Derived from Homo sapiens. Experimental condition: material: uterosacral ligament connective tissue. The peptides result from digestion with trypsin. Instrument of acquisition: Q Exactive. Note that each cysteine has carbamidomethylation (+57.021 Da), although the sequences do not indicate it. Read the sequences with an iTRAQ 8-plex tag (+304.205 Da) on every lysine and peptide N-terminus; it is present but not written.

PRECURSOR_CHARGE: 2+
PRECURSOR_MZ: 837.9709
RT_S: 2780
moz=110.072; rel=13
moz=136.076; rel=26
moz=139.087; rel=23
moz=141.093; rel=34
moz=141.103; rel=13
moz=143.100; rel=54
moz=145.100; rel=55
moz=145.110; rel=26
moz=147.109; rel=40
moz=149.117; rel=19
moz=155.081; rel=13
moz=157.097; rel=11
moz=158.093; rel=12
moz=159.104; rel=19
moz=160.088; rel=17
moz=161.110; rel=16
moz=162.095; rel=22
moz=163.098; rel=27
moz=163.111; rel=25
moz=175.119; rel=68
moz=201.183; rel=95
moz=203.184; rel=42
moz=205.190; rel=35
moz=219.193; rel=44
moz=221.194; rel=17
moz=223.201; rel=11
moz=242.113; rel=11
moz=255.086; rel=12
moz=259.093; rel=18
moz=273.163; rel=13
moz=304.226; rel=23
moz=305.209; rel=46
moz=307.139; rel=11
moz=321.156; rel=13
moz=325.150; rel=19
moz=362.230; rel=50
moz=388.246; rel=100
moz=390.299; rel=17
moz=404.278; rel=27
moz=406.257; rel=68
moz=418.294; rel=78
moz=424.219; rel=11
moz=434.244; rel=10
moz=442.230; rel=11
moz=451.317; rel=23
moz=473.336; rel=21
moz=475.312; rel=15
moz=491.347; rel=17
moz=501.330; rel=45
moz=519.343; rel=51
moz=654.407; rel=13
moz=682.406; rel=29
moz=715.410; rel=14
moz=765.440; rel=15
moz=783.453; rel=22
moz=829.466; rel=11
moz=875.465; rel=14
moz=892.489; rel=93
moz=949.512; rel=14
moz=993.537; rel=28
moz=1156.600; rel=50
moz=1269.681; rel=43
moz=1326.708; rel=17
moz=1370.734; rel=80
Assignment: TIYTPGSTVLYR (probable)
Mods: only the fixed ones; Chemical formula: C70[13C]7H123N18[15N]O22; Monoisotopic mass: 1673.9295 Da; Intensity explained: 34%; Cleavages seen: 5 of 11; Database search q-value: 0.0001; Observed mass: 1673.927 Da; Stretches of unproven order: P5-Y11
Matched peaks:
175.119	y1
892.489	y8
993.537	y9
1156.600	y10
1269.681	y11
406.257	b1
519.343	b2
682.406	b3
783.453	b4
158.093	y1-NH3
321.156	y2-NH3
434.244	y3-NH3
875.465	y8-NH3
501.330	b2-H2O
765.440	b4-H2O
491.347	a2
654.407	a3
829.466	p-NH3^2
242.113	int PGS
442.230	int PGSTV
136.076	imm(Y)